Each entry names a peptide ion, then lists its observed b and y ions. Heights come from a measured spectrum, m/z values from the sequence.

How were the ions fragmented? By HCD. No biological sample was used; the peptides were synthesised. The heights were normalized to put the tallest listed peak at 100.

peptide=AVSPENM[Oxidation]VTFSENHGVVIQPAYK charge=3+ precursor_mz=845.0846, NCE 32
147.113 6 y1
171.113 15 b2
258.145 6 b3
310.176 11 y2
381.213 2 y3
478.266 34 y4
556.317 4 y10^2
606.325 4 y5
719.409 6 y6
721.375 4 y13^2
794.910 6 y14^2
818.477 8 y7
845.433 100 y15^2
894.968 8 y16^2
917.545 4 y8
974.567 11 y9
1025.507 6 y18^2
1111.626 2 y10
1138.554 2 y20^2
1441.743 4 y13

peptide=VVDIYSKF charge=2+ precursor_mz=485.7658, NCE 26
166.086 7 y1
199.144 43 b2
294.181 8 y2
314.171 20 b3
381.213 12 y3
427.255 3 b4
436.232 2 y7^2
544.277 23 y4
657.361 13 y5
772.388 100 y6
871.456 17 y7

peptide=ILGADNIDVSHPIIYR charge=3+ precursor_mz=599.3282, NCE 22
227.175 20 b2
284.197 2 b3
550.298 3 y9^2
606.840 1 y10^2
661.403 3 y5
663.862 3 y11^2
721.375 7 y12^2
756.894 4 y13^2
785.405 100 y14^2
841.947 13 y15^2
885.494 2 y7
1099.589 1 y9

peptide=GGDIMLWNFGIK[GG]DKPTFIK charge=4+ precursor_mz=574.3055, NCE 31
115.050 17 b2
147.113 18 y1
230.077 46 b3
260.197 10 y2
343.161 19 b4
407.265 5 y3
474.202 21 b5
545.816 20 y8^2
569.979 8 y13^3
587.286 10 b6
602.358 20 y9^2
605.366 15 y5
607.673 9 y14^3
630.869 75 y10^2
651.354 8 y15^3
704.403 79 y11^2
733.461 8 y6
761.425 100 y12^2
848.488 13 y7
854.464 94 y13^2
911.007 37 y14^2
976.527 9 y15^2
1090.625 11 y8
1260.731 5 y10

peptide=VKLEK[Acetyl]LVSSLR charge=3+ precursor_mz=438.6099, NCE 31
175.119 10 y1
228.171 5 b2
288.203 4 y2
320.705 9 b5^2
341.255 2 b3
375.235 13 y3
462.267 100 y4
470.297 3 b4
561.336 39 y5
607.877 3 y10^2
640.403 25 b5
674.420 9 y6
753.487 21 b6

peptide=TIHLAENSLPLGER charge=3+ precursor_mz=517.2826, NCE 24
175.119 1 y1
286.164 32 y5^2
342.706 2 y6^2
361.183 5 y3
390.206 1 b7^2
433.722 8 b8^2
465.282 2 b4
474.267 5 y4
490.264 1 b9^2
536.319 2 b5
571.320 100 y5
665.362 3 b6
684.404 2 y6
779.405 3 b7
866.437 27 b8
979.521 3 b9

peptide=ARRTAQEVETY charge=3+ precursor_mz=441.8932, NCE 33
182.081 46 y1
278.669 1 b5^2
283.129 11 y2
342.699 8 b6^2
407.220 92 b7^2
456.754 30 b8^2
521.275 100 b9^2
556.331 1 b5
571.799 14 b10^2
813.433 2 b7

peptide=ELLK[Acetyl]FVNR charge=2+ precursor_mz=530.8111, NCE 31
175.119 7 y1
243.134 20 b2
289.162 16 y2
353.206 12 y5^2
356.218 2 b3
388.230 24 y3
409.748 16 y6^2
466.290 2 y7^2
526.324 2 b4
535.299 100 y4
705.404 65 y5
818.488 45 y6
931.572 1 y7

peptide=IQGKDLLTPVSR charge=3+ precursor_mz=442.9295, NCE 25
175.119 2 y1
229.640 46 y4^2
242.150 13 b2
262.151 4 y2
280.164 11 y5^2
328.192 3 b6^2
361.219 8 y3
384.734 4 b7^2
435.258 6 b8^2
458.272 100 y4
542.293 4 b5
543.319 17 y10^2
559.320 31 y5
607.349 12 y11^2
655.377 12 b6
672.404 5 y6
768.461 10 b7
785.488 2 y7
869.509 7 b8
900.515 4 y8

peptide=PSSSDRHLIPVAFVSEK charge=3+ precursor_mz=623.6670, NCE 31
147.113 13 y1
185.092 11 b2
276.155 3 y2
363.187 12 y3
384.175 27 b7^2
438.745 42 y8^2
440.717 100 b8^2
462.256 10 y4
495.287 2 y9^2
497.259 52 b9^2
545.786 3 b10^2
595.320 4 b11^2
609.324 10 y5
630.284 4 b6
630.838 8 b12^2
680.361 28 y6
698.409 3 y12^2
704.373 4 b13^2
753.907 1 b14^2
767.343 21 b7
779.430 11 y7
799.438 2 y14^2
842.954 15 y15^2
876.483 93 y8
880.427 20 b8
886.471 26 y16^2
989.567 3 y9
993.511 31 b9

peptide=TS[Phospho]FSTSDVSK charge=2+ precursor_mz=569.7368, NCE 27
147.113 9 y1
234.145 18 y2
269.053 13 b2
333.213 12 y3
416.122 1 b3
435.714 4 y8^2
448.240 5 y4
535.272 18 y5
636.320 36 y6
723.352 100 y7
870.420 26 y8
1037.419 3 y9

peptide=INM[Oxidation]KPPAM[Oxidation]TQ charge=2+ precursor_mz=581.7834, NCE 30
147.076 59 y1
228.134 49 b2
248.124 77 y2
375.170 22 b3
395.159 11 y3
458.225 8 b8^2
466.197 3 y4
503.265 8 b4
508.749 9 b9^2
525.241 38 y9^2
563.249 10 y5
600.317 5 b5
660.302 100 y6
768.407 11 b7
788.397 45 y7
915.443 19 b8
935.432 46 y8
1016.490 11 b9
1049.475 19 y9

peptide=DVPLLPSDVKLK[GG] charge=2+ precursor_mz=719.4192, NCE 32
215.103 4 b2
312.155 15 b3
425.239 12 b4
450.761 9 y7^2
502.335 7 y3
507.303 8 y8^2
538.324 5 b5
601.403 6 y4
612.372 15 y10^2
716.430 2 y5
803.462 4 y6
900.515 100 y7
1013.599 16 y8
1126.683 4 y9
1223.736 5 y10

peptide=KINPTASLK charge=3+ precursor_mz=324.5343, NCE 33
147.113 100 y1
242.186 16 b2
260.197 44 y2
308.687 5 y6^2
347.229 48 y3
356.229 53 b3
418.266 71 y4
453.282 8 b4
519.314 21 y5
616.366 3 y6
712.399 2 b7